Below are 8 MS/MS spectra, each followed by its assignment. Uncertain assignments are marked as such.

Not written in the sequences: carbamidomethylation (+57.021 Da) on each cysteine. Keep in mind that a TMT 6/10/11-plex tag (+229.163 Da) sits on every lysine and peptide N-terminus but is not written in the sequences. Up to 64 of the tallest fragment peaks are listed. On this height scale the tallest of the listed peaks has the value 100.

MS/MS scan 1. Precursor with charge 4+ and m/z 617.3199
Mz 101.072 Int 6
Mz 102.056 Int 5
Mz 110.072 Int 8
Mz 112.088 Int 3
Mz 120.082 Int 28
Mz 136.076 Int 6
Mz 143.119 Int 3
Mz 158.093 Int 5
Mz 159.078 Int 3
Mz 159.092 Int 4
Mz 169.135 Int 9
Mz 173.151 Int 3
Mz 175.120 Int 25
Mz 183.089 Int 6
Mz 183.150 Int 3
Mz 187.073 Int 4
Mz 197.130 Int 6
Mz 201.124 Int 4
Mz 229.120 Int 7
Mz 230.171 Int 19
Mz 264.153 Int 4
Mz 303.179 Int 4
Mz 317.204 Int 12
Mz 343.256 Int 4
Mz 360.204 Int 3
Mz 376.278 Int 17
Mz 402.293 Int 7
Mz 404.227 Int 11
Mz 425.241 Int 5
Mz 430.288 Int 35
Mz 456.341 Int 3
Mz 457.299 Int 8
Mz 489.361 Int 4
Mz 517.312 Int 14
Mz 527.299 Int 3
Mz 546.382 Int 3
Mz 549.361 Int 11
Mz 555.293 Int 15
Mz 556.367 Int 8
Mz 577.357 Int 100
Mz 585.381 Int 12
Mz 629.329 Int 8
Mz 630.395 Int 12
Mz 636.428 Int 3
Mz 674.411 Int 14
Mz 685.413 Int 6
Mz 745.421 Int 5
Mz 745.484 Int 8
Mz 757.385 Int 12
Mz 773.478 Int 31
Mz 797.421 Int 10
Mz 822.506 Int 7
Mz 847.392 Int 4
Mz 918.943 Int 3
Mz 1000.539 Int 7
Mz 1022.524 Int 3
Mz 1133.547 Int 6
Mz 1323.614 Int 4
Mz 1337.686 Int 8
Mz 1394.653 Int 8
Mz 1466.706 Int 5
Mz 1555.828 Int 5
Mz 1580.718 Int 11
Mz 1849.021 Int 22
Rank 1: SLFPVIDAAGDEPSADLLTQR with a sodium ion in place of a proton (+21.982 Da); the site is not settled - 0.45 / SIFPVIDAAGDEPSADLLTQR with a sodium ion in place of a proton (+21.982 Da); the site is not settled - 0.45
Interpreted peaks under the best match: b3 = 577.357, b2 = 430.288, b5 = 773.478, imm F = 120.082, y1 = 175.120, intact tag = 230.171, y4 = 517.312, b4 = 674.411, y5 = 630.395, b1 = 317.204, y3 = 404.227, y15 = 1580.718, a3 = 549.361, internal-PV-CO = 169.135, y13 = 1394.653, a5 = 745.484, y9 = 1000.539, internal-ID = 229.120, a2 = 402.293, y10-H2O = 1133.547, internal-PV = 197.130, imm Q = 101.072, y6 = 745.421, internal-PVID = 425.241, y1-NH3 = 158.093, y12 = 1323.614, internal-DA = 187.073, internal-ID-CO = 201.124, y2 = 303.179, imm R-NH3 = 112.088, internal-SA = 159.078

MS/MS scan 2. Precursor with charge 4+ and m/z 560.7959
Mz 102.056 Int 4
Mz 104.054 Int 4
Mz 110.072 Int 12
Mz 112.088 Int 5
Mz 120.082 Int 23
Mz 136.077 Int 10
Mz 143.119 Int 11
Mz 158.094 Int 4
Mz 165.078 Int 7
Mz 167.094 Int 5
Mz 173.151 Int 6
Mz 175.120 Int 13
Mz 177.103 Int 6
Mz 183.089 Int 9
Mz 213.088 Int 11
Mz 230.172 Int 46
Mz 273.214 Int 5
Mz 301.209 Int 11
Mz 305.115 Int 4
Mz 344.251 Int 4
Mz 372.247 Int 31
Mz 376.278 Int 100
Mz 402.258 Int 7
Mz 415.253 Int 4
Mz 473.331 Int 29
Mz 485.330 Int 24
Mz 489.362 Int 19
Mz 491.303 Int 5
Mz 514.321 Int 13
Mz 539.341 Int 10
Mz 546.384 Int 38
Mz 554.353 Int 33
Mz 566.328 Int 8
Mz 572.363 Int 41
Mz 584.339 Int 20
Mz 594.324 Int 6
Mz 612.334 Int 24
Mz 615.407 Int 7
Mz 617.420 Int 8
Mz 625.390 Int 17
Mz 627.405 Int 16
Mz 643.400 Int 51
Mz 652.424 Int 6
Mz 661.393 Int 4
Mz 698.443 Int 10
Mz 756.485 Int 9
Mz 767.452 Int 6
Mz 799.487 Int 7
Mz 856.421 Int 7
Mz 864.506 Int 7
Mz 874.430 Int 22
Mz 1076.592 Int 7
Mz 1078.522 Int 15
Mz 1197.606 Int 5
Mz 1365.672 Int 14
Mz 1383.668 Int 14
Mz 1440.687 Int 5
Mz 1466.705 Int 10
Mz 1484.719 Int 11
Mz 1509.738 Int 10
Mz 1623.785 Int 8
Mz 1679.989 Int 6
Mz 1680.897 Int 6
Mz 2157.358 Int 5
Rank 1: AAISALTGENADQNAGIK, carrying a potassium ion in place of a proton (+37.956 Da) at an undetermined site - 0.90
Interpreted peaks: y1 = 376.278, b5 = 643.400, intact tag = 230.172, b4 = 572.363, y3 = 546.384, b4-H2O = 554.353, b2 = 372.247, b3 = 485.330, y2 = 489.362, b5-H2O = 625.390, y11 = 1383.668, b1 = 301.209, y12 = 1484.719, b13 = 1509.738, y12-H2O = 1466.705, b6 = 756.485, b14 = 1623.785, y4 = 617.420, a5 = 615.407, a1 = 273.214, a2 = 344.251, imm E = 102.056

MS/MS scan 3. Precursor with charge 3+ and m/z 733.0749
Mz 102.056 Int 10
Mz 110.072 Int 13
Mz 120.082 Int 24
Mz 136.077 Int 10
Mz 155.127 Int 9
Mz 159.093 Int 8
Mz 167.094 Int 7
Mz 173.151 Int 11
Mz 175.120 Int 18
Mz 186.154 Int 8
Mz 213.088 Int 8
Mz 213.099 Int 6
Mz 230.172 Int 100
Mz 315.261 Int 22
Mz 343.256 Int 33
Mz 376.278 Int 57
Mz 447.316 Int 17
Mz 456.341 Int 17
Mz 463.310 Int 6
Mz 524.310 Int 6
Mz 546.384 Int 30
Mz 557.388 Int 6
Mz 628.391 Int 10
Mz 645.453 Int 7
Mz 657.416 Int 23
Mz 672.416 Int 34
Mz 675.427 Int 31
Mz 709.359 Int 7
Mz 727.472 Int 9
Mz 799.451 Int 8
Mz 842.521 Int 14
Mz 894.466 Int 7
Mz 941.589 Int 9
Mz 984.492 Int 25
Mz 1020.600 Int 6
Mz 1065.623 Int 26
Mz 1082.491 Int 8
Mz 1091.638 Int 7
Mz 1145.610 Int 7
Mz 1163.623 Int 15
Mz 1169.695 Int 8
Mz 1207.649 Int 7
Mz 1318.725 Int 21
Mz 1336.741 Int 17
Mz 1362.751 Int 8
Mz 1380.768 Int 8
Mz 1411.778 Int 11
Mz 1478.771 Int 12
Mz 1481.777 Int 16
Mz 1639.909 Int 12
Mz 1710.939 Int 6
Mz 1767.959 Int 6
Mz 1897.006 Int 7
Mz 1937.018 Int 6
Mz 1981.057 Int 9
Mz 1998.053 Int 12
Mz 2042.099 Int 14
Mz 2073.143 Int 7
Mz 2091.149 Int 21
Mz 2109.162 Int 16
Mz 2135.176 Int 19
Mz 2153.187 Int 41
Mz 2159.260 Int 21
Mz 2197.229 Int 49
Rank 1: IITDLGVIDVTDEGLK + a potassium ion in place of a proton (+37.956 Da) (site open) - 0.90
Interpreted peaks: intact tag = 230.172, y1 = 376.278, p = 2197.229, b4 = 672.416, b1 = 343.256, y4 = 675.427, y3 = 546.384, y4-H2O = 657.416, a1 = 315.261, b2 = 456.341, b6 = 842.521, imm E = 102.056, b7 = 941.589, b9 = 1207.649, b3 = 557.388

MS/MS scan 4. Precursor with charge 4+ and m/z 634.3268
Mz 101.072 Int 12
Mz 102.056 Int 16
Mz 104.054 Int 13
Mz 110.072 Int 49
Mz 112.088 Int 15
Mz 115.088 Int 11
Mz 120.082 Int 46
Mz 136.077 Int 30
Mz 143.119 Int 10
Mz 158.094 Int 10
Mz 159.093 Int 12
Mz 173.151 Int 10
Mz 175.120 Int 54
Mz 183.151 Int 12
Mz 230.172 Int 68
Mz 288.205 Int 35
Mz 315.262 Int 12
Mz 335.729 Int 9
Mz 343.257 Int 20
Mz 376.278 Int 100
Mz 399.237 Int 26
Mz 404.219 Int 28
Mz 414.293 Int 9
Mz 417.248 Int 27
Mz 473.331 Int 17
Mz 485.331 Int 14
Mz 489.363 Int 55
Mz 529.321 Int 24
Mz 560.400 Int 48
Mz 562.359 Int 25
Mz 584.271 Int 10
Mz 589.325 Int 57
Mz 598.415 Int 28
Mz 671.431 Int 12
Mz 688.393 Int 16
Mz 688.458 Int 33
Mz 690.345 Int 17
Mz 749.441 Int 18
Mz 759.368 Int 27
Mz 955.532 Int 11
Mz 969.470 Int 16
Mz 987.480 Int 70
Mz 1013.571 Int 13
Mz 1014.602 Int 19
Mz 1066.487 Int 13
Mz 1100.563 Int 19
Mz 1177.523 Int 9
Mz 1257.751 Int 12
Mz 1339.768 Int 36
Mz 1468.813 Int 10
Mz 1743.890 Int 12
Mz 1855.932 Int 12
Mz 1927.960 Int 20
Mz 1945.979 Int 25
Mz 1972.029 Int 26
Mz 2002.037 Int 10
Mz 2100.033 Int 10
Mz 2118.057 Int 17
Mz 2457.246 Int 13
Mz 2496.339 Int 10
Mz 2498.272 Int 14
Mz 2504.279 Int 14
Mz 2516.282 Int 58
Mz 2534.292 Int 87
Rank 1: unassigned

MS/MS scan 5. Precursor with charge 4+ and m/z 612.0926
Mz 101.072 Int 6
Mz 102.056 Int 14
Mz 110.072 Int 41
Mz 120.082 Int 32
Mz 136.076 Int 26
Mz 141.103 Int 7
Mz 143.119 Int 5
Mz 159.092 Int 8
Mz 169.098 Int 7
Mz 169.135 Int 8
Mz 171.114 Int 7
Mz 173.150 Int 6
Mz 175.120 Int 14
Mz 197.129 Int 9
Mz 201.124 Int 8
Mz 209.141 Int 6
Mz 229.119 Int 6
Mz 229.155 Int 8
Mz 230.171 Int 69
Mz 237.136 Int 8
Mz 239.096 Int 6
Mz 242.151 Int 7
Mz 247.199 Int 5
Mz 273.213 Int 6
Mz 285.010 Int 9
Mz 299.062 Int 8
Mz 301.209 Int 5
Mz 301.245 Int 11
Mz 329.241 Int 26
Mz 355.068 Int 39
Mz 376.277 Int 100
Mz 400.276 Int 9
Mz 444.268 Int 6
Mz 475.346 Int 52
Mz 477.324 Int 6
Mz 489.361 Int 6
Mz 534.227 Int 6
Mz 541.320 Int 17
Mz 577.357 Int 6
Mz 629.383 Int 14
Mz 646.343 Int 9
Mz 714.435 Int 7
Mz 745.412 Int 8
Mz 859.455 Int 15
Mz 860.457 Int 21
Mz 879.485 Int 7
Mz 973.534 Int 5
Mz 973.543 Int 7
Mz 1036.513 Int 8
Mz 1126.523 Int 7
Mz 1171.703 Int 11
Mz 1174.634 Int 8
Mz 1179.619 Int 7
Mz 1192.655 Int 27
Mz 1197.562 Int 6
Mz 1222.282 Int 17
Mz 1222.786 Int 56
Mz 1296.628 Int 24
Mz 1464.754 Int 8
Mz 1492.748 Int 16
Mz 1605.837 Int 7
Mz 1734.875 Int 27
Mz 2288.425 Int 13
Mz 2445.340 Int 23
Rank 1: VPDIGDYDAVPVIEVHVK, carrying a sodium ion in place of a proton (+21.982 Da) at an undetermined site - 0.90
Interpreted peaks: y1 = 376.277, intact tag = 230.171, y2 = 475.346, imm H = 110.072, b14 = 1734.875, b1 = 329.241, imm Y = 136.076, b10 = 1296.628, p = 2445.340, b3 = 541.320, b12 = 1492.748, y13-NH3++ = 859.455, imm E = 102.056, a1 = 301.245, a12 = 1464.754, b8 = 1126.523, b13 = 1605.837, b9 = 1197.562

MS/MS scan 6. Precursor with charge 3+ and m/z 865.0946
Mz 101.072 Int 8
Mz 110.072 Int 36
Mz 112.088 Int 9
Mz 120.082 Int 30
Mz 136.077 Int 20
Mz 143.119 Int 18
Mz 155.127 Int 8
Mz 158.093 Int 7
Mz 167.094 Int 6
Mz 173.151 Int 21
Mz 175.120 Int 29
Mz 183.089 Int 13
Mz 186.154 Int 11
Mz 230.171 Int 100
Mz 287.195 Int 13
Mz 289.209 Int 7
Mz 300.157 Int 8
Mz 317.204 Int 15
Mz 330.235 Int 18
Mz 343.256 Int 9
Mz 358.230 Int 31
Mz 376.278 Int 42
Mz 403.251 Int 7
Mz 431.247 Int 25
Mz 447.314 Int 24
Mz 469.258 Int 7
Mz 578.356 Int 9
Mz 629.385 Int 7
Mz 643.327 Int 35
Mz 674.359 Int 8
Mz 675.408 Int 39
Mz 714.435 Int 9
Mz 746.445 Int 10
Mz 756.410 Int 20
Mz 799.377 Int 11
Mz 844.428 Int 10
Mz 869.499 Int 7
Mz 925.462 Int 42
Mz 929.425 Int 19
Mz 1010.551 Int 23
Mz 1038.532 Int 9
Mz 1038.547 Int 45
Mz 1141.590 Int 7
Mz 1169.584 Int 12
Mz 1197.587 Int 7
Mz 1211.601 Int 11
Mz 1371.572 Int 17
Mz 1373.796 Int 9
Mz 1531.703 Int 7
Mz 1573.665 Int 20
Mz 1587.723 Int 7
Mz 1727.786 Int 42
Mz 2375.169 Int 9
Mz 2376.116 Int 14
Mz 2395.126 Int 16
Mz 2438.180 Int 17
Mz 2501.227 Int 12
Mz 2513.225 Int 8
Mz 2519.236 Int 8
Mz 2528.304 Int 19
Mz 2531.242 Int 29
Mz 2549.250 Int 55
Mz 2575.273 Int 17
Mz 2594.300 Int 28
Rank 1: SNPDIIFYGGAETQSAPMAK + a calcium ion in place of two protons (+37.947 Da) (site open) - 0.90
Interpreted peaks: intact tag = 230.171, y1 = 376.278, y4 = 675.408, b4 = 643.327, imm F = 120.082, b2 = 431.247, y2 = 447.314, imm Y = 136.077, b5 = 756.410, b1 = 317.204, y5 = 746.445, y3 = 578.356, imm Q = 101.072, a1 = 289.209, b12 = 1531.703, b6 = 869.499, a2 = 403.251

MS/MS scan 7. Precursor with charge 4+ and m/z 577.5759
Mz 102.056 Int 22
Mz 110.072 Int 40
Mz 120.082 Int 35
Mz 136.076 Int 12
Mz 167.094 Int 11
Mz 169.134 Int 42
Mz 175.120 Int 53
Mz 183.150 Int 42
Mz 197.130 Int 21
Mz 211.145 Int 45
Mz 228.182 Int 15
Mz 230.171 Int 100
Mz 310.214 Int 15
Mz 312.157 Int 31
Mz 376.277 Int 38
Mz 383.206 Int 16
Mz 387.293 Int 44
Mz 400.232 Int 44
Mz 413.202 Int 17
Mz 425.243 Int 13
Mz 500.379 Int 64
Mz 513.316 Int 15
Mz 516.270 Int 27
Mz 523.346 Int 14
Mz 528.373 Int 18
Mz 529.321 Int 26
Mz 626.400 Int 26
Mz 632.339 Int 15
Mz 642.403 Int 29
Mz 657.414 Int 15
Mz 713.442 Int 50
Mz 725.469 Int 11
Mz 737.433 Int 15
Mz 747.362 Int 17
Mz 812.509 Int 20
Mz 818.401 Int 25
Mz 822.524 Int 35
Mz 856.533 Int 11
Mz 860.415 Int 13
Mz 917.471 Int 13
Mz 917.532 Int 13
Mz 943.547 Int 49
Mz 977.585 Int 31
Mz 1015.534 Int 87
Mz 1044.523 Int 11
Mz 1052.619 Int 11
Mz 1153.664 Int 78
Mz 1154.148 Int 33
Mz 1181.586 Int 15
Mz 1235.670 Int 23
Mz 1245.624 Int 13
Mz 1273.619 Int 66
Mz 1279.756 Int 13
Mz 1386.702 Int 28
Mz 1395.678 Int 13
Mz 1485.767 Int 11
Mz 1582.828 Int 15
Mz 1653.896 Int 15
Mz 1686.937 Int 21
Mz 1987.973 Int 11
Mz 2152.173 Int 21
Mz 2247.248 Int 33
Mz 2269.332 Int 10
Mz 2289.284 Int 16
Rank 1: AGKFDEEIVPVLIPQR with a calcium ion in place of two protons (+37.947 Da) (unlocalised) - 0.90
Interpreted peaks: intact tag = 230.171, b7 = 1273.619, y1 = 175.120, y3 = 400.232, y7 = 822.524, imm F = 120.082, p++ = 1154.148, b5 = 977.585, b8 = 1386.702, y5 = 626.400, imm E = 102.056, y3-NH3 = 383.206, b10 = 1582.828, y4 = 513.316, internal-IVP = 310.214, a7 = 1245.624, y6 = 725.469, b9 = 1485.767

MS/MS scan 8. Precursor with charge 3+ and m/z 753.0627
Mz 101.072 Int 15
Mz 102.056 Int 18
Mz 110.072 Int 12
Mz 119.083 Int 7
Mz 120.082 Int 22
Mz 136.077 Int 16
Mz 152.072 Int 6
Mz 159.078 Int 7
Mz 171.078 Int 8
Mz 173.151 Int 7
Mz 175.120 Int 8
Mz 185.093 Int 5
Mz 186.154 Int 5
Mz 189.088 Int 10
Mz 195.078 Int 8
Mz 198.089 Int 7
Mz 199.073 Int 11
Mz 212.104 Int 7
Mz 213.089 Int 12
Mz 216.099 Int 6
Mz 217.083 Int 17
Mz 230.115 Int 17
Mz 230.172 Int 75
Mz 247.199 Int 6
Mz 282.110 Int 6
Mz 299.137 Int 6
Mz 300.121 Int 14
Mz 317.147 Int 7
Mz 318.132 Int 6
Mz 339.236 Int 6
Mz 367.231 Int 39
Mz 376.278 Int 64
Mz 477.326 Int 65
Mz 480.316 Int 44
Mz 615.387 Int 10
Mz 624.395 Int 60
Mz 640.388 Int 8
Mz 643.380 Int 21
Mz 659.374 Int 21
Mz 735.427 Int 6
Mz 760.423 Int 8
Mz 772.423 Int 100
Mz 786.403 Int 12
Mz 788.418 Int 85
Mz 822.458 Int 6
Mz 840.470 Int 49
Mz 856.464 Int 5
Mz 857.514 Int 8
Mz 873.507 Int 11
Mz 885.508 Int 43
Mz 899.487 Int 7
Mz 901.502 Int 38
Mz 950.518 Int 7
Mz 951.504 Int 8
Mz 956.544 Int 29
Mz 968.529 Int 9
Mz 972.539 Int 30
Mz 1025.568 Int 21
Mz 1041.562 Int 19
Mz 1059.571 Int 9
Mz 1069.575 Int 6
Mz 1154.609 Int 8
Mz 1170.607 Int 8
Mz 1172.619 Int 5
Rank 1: unknown

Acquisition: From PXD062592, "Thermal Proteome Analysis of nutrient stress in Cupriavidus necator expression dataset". Sample from Cupriavidus necator H16. The sample was digested using trypsin. What were the spectra measured on? Q Exactive. Where isotope peaks gave a fragment's charge, it was converted to its singly charged m/z.